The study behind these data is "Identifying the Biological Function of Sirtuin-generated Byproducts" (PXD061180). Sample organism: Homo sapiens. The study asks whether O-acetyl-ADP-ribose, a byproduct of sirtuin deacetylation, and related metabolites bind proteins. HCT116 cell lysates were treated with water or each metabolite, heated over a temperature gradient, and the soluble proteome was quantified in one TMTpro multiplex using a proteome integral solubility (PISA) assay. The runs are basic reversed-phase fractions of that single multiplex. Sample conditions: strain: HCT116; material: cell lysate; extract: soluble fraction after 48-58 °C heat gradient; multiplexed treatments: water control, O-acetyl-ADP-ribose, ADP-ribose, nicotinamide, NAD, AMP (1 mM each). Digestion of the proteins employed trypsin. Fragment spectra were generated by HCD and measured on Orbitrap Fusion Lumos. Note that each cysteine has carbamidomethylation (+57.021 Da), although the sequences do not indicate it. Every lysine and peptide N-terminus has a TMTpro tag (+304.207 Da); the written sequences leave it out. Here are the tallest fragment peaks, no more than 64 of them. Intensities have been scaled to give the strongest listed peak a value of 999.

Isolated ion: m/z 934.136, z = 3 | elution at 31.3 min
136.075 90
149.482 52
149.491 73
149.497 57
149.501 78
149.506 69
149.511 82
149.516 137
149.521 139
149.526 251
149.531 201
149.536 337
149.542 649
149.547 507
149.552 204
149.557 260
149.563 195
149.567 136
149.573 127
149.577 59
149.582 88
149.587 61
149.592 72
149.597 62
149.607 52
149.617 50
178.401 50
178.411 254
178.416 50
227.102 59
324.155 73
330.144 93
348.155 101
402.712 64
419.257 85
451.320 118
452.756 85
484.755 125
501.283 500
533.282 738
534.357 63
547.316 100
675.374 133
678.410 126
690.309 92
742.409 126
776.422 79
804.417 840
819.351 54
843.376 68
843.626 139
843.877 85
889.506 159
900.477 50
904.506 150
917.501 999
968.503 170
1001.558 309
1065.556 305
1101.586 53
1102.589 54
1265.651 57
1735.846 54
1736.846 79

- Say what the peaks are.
  451.320 -> y1 +K | 742.409 -> y4 +GSM[Oxidation] | 968.503 -> y6 +PE | 484.755 -> y6++ | 1065.556 -> y7 +P | 533.282 -> y7++ | 419.257 -> b1 +N | 547.316 -> b2 +Q | 675.374 -> b3 +Q | 804.417 -> b4 +E | 917.501 -> b5 +I | 1101.586 -> b7 +PS | 1735.846 -> b12 | 534.357 -> y2-CH4SO | 678.410 -> y4-CH4SO | 904.506 -> y6-CH4SO | 452.756 -> y6-CH4SO++ | 1001.558 -> y7-CH4SO | 501.283 -> y7-CH4SO++ | 900.477 -> b5-NH3 | 776.422 -> a4 | 889.506 -> a5 | 324.155 -> int(EPP) | 330.144 -> int(PSY-H2O) | 348.155 -> int(PSY) | 690.309 -> int(PSYLND) | 136.075 -> immonium Y | 1102.589 -> b7 isotope | 1736.846 -> b12 isotope

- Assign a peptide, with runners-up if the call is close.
    NQQEIPSYLNDEPPEGSM[Oxidation]K (confidence 99%)